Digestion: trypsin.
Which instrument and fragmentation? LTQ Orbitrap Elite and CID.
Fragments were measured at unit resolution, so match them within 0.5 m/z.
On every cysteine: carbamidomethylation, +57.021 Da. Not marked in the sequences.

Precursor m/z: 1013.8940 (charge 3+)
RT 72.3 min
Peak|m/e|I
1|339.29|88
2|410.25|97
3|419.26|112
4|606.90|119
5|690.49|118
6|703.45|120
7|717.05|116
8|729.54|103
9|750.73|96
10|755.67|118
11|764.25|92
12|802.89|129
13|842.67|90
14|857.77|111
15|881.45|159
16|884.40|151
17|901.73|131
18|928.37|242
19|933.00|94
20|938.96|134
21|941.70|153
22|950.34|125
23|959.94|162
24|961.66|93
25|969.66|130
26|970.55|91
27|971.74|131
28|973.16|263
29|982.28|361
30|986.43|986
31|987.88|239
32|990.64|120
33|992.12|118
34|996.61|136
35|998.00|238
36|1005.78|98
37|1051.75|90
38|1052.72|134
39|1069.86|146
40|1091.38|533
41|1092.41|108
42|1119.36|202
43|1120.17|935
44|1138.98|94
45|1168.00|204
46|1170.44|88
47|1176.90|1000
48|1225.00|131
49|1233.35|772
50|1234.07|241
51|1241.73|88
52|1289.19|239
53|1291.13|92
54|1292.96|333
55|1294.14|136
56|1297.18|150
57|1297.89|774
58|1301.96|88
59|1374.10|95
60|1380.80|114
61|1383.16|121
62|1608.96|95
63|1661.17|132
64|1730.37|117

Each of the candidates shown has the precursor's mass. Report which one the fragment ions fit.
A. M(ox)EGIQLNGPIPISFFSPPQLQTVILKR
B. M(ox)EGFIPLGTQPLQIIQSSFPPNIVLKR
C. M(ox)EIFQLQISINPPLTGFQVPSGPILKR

A
Compare the matched b and y ions: 15 for A, 1 for B and 1 for C.

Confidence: 0.99
Peak identities: 729.54 y6, 857.77 y7, 1292.96 y11, 690.49 y12 2+, 764.25 y13 2+, 881.45 y15 2+, 986.43 y17 2+, 1091.38 y19 2+, 1176.90 y21 2+, 1233.35 y22 2+, 1297.18 y23 2+, 971.74 b18 2+, 1294.14 y11 isotope